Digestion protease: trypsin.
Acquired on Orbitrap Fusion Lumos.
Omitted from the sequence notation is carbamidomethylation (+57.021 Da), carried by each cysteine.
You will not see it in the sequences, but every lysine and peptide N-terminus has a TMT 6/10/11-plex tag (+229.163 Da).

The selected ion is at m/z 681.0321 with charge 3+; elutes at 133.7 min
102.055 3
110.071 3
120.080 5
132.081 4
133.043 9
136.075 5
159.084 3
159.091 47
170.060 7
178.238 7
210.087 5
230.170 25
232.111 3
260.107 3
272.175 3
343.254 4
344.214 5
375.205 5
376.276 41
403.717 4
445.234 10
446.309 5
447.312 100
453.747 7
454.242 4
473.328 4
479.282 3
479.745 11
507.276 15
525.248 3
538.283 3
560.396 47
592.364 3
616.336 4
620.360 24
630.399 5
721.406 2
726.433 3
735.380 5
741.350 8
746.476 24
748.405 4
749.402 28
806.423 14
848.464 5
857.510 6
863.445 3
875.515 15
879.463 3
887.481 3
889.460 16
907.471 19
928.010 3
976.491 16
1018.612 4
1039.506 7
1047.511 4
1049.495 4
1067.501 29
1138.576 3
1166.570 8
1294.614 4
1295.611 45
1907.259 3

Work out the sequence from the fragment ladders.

The neutral mass calculated from the precursor m/z 681.0321 and charge 3+ is 2040.074 Da.

y series | from C-terminus | start H2O + H+ (19.018):
y1 376.276: +357.258 = K(+229.16)
y2 447.312: +71.036 = A
y3 560.396: +113.084 = L/I
y4 746.476: +186.080 = W
y5 875.515: +129.039 = E
Taking the last y ion from MH+ leaves 1165.57 = a stretch of undetermined residues

b series read N-terminus first; origin at a proton (1.007):
b1 344.214: +343.207 = N with the terminal +229.16
b2 507.276: +163.062 = Y
b3 620.360: +113.084 = L/I
b4 749.402: +129.042 = E
b5 806.423: +57.021 = G
b6 907.471: +101.048 = T
b7 1067.501: +160.030 = C(+57.02)
b8 1166.570: +99.069 = V
b9 1295.611: +129.041 = E

matched_peptide = NYLEGTCVEWLAK; calculated_mass = 2040.076 Da. These steps cannot tell L from I.

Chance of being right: 99%
Peak identities: 376.28 is y1, 447.31 is y2, 560.40 is y3, 746.48 is y4, 875.52 is y5, 344.21 is b1, 507.28 is b2, 620.36 is b3, 749.40 is b4, 806.42 is b5, 907.47 is b6, 1067.50 is b7, 1166.57 is b8, 1295.61 is b9, 857.51 is y5-H2O, 889.46 is b6-H2O, 1049.50 is b7-H2O, 479.28 is a2, 592.36 is a3, 721.41 is a4, 1039.51 is a7, 1138.58 is a8, 232.11 is CV-CO internal, 260.11 is CV internal, 102.06 is E immonium, 133.04 is C(cam) immonium, 136.08 is Y immonium, 159.09 is W immonium, 230.17 is tag ion